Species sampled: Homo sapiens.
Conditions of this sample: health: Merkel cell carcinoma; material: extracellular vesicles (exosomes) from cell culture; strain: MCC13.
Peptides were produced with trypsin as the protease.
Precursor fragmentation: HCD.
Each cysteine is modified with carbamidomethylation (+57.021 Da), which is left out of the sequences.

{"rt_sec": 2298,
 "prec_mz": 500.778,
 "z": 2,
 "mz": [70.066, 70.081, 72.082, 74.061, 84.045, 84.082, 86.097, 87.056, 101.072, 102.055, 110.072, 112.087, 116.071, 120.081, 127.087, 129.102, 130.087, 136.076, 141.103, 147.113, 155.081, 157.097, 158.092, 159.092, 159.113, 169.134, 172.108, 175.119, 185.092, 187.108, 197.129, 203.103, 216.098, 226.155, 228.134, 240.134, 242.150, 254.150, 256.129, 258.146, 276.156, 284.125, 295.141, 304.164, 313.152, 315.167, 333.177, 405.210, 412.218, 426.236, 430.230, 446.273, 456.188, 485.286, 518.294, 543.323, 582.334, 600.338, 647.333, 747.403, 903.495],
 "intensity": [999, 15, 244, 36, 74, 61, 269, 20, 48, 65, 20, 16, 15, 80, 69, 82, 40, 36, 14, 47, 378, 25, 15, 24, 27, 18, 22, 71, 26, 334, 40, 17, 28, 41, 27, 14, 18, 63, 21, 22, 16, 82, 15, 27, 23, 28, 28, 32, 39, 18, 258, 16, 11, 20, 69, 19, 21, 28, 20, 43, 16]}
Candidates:
* PGVFGLPGEK: 99%
Modified residues: none
Calculated monoisotopic mass: 999.5389 Da
Explained intensity: 73%
Cleavages seen: 8 of 9
Protein match: Collagen alpha-2(IV) chain (COL4A2, P08572)
Observed mass: 999.541 Da
Fragment ions: 70.066 = P immonium; 72.082 = V immonium; 84.045 = E-H2O immonium; 84.082 = K-NH3 immonium; 86.097 = L/I immonium; 102.055 = E immonium; 120.081 = F immonium; 127.087 = a2+; 129.102 = y1-H2O+; 130.087 = y1-NH3+; 147.113 = y1+; 155.081 = b2+; 157.097 = int. GV; 226.155 = a3+; 254.150 = b3+; 258.146 = y2-H2O+; 276.156 = y2+; 284.125 = int. PGE; 304.164 = int. GVF; 315.167 = y3-H2O+; 333.177 = y3+; 412.218 = y4-H2O+; 430.230 = y4+; 600.338 = y6+; 747.403 = y7+; 903.495 = y9+